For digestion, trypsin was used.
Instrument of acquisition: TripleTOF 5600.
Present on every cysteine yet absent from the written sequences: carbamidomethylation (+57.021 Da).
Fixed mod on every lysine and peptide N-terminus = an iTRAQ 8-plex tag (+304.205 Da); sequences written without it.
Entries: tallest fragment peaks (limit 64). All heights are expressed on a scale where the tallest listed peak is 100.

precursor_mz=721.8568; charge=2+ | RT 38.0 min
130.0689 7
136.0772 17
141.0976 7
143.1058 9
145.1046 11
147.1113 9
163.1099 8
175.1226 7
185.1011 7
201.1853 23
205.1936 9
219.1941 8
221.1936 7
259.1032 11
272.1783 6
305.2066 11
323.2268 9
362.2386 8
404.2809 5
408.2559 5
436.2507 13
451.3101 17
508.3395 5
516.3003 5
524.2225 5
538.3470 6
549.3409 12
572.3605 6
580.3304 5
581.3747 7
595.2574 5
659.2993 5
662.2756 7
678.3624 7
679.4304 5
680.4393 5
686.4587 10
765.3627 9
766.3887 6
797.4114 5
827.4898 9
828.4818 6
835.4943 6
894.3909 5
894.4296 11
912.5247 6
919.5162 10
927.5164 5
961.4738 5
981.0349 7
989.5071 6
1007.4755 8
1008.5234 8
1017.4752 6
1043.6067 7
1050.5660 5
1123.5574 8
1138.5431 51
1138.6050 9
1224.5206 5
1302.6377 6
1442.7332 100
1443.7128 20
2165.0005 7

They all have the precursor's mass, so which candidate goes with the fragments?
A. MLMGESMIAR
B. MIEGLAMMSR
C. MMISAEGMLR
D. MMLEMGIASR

Final answer: B, MIEGLAMMSR. Match counts for b and y ions: 5 for A, 11 for B, 3 for C and 3 for D.

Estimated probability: 0.99
Fragment ions:
175.1226 y1
524.2225 y4
595.2574 y5
765.3627 y7
894.4296 y8
1007.4755 y9
436.2507 b1
549.3409 b2
678.3624 b3
919.5162 b6
1050.5660 b7
989.5071 y9-H2O
408.2559 a1
1442.7332 precursor
305.2066 tag ion
1443.7128 precursor isotope